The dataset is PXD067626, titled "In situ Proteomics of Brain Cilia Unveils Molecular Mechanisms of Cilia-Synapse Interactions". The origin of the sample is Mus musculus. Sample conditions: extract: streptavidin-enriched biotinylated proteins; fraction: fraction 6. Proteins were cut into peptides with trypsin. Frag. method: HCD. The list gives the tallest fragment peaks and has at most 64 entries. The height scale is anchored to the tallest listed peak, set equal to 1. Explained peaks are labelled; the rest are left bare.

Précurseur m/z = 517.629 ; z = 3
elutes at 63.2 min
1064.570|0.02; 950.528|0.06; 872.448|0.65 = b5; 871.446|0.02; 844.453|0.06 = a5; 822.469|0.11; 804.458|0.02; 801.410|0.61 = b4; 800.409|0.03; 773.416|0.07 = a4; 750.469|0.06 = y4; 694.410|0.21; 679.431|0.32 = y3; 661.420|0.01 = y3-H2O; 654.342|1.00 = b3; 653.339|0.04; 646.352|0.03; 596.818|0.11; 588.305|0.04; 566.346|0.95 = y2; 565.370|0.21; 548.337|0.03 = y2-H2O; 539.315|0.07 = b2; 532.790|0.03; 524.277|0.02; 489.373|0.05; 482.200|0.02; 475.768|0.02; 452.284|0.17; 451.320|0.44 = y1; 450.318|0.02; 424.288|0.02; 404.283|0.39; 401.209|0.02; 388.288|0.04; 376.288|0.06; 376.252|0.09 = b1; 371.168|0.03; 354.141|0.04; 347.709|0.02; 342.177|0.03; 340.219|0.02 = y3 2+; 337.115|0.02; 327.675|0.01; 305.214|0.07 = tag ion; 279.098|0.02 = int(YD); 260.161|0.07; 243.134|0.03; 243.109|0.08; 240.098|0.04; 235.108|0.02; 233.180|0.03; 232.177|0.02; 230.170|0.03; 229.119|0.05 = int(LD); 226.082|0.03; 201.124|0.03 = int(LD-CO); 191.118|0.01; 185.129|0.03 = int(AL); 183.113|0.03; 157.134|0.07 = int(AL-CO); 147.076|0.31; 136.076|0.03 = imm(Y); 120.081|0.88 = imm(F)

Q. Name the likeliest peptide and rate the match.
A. [+304.2071]-AYDFALDK[+304.2071]
How sure: 99%
Could also be: none